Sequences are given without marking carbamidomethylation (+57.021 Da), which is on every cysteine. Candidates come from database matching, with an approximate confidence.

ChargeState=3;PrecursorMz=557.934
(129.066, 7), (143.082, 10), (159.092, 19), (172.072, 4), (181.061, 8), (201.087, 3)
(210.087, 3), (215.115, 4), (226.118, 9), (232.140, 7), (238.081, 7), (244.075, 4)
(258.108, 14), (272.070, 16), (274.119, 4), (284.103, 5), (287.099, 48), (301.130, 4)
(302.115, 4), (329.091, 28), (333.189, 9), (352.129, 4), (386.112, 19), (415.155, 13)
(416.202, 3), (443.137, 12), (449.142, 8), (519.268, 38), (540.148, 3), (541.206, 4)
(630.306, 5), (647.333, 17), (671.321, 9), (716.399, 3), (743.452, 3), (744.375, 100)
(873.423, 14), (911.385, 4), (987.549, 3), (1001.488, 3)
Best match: AADWNLQEPQWTGR
Probability correct: 99%
Mods: none
Formula: C74H106N22O23
Calculated mass: 1670.7801 Da
Backbone bonds with an ion: 9 of 13
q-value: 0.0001
Neutral mass: 1670.780 Da
Assigned peaks:
- b2, 143.082
- imm W, 159.092
- y2-NH3, 215.115
- internal PQ, 226.118
- y2, 232.140
- b3, 258.108
- internal DW-CO, 274.119
- internal WN, 301.130
- internal DW, 302.115
- y3, 333.189
- y4, 519.268
- b5-NH3, 541.206
- y5-NH3, 630.306
- y5, 647.333
- b6, 671.321
- y6, 744.375
- y7, 873.423
- b8-NH3, 911.385
- y8, 1001.488

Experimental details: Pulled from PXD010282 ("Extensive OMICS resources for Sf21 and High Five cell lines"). Species in the dataset: Spodoptera frugiperda and Trichoplusia ni. Experimental condition: strain: High Five; material: cells; extract: tryptic peptides, high pH reversed-phase prefractionated; method: MaxQuant Andromeda peak list, HCD FTMS. Digestion was done with trypsin. Fragment m/z values are singly charged equivalents where a charge could be assigned, and as recorded otherwise.